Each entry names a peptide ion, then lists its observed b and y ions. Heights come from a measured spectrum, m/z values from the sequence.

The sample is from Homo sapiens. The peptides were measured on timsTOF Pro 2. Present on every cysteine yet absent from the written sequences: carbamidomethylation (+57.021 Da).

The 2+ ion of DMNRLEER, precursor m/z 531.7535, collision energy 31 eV
m/z 304.162: 8 y2
m/z 361.118: 46 b3
m/z 433.204: 100 y3
m/z 517.219: 29 b4
m/z 546.288: 90 y4
m/z 630.303: 43 b5
m/z 702.389: 35 y5
m/z 759.345: 59 b6
m/z 888.388: 9 b7

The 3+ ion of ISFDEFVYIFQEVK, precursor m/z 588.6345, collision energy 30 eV
m/z 246.181: 24 y2
m/z 348.192: 11 b3
m/z 375.224: 21 y3
m/z 463.219: 13 b4
m/z 503.282: 29 y4
m/z 592.261: 28 b5
m/z 650.351: 100 y5
m/z 651.342: 19 y10++
m/z 739.330: 12 b6
m/z 763.435: 21 y6
m/z 838.398: 29 b7
m/z 926.498: 39 y7
m/z 1001.461: 9 b8
m/z 1025.567: 12 y8
m/z 1114.546: 9 b9
m/z 1172.635: 11 y9

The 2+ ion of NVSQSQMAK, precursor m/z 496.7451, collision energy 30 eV
m/z 301.151: 19 b3
m/z 349.190: 21 y3
m/z 516.241: 100 b5
m/z 564.281: 64 y5
m/z 692.340: 19 y6
m/z 779.372: 43 y7
m/z 846.377: 48 b8

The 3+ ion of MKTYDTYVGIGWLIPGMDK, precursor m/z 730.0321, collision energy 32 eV
m/z 274.131: 21 y5++
m/z 370.668: 98 b6++
m/z 450.202: 84 y4
m/z 547.254: 66 y5
m/z 660.339: 18 y6
m/z 740.328: 18 b6
m/z 773.423: 74 y7
m/z 775.408: 16 y14++
m/z 903.392: 16 b7
m/z 959.502: 72 y8
m/z 1016.523: 100 y9
m/z 1059.482: 69 b9
m/z 1172.566: 69 b10

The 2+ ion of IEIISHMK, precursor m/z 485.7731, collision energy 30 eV
m/z 243.134: 17 b2
m/z 278.153: 6 y2
m/z 356.218: 27 b3
m/z 415.212: 49 y3
m/z 469.302: 14 b4
m/z 502.244: 100 y4
m/z 615.328: 28 y5
m/z 728.412: 48 y6
m/z 857.455: 6 y7

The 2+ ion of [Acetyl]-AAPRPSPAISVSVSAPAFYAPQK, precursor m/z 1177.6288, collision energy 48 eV
m/z 372.224: 28 y3
m/z 992.520: 40 y9
m/z 1089.605: 40 b11
m/z 1176.637: 8 b12
m/z 1178.620: 100 y11
m/z 1433.775: 8 b15